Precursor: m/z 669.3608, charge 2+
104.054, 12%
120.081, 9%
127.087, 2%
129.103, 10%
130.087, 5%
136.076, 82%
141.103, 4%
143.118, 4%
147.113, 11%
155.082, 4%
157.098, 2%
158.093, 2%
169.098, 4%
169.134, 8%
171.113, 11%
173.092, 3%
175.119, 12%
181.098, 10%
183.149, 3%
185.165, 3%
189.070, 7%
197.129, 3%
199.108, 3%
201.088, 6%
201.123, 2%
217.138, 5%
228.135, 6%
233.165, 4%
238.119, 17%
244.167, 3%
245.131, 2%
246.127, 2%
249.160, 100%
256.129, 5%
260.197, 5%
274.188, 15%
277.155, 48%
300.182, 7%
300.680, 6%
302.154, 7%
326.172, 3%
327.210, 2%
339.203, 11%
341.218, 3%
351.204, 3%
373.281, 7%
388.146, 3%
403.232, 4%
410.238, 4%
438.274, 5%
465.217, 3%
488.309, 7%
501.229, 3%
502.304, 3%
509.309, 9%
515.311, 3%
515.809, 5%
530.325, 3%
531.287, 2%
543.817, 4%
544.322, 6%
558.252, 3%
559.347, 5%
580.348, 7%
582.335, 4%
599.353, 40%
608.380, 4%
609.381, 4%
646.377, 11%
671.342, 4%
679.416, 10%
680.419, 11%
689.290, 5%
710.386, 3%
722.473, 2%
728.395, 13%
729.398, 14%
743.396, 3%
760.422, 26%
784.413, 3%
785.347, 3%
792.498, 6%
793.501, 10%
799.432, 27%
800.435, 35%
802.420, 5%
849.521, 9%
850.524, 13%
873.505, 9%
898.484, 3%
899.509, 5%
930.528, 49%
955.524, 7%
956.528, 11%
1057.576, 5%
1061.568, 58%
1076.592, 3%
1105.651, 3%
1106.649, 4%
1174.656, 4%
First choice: YLMGLNSADLLK
Confidence: confident
Also possible: none found
Modifications: none
Monoisotopic mass: 1336.7061 Da
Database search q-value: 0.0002
Order taken from the database: none
Peak identities: y1 147.113, y2 260.197, y3 373.281, y4 488.309, y5 559.347, y6 646.377, y7 760.422, y8 873.505, y9 930.528, y10 1061.568, y10^2 531.287, y11 1174.656, b2 277.155, b4 465.217, y1-18 129.103, y1-17 130.087, y7-17 743.396, a2 249.160, int. GL-28 143.118, int. GL 171.113, int. MG 189.070, int. LM-28 217.138, int. LN 228.135, int. LM 245.131, int. LMG 302.154, int. NSAD 388.146, imm. M 104.054, imm. Y 136.076

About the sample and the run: Source species: Homo sapiens. The digest was prepared with trypsin. Spectra were acquired by HCD fragmentation.